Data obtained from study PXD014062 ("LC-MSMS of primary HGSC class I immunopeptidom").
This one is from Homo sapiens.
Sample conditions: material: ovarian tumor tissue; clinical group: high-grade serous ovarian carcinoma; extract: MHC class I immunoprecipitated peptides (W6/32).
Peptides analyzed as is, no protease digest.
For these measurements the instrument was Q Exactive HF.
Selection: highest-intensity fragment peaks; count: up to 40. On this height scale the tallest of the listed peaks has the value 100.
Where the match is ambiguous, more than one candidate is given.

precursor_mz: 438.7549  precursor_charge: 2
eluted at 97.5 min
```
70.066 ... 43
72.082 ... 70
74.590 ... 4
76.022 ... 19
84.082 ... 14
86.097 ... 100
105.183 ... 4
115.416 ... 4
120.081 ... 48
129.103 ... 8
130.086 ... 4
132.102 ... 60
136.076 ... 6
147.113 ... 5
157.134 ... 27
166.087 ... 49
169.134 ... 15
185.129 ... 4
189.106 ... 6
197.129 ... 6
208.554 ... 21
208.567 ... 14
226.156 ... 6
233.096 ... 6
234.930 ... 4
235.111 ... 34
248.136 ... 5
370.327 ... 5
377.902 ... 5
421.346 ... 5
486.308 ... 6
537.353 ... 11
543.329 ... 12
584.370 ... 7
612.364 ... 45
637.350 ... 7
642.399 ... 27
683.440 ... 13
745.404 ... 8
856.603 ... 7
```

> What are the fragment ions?
| m/z | ion |
|---|---|
| 132.10 | y1 +L |
| 235.11 | y2 +C |
| 226.16 | b2 +KP |
| 486.31 | b4 +FL |
| 543.33 | b5 +G |
| 642.40 | b6 +V |
| 745.40 | b7 +C |
| 70.07 | P immonium |
| 72.08 | V immonium |
| 84.08 | K-NH3 immonium |
| 86.10 | L/I immonium |
| 120.08 | F immonium |

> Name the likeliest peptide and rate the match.
* KPFLGVCL (99%)

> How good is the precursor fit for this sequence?
The calculated m/z is 438.7542, so the error is +1.5 ppm.

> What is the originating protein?
CTP synthase 1 (CTPS1, P17812), residues 393 to 400.

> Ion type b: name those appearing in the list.
b2, b4, b5, b6 and b7.

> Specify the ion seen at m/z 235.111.
The peak at m/z 235.111 comes from y2, that is, the last 2 residues (CL), charge 1+.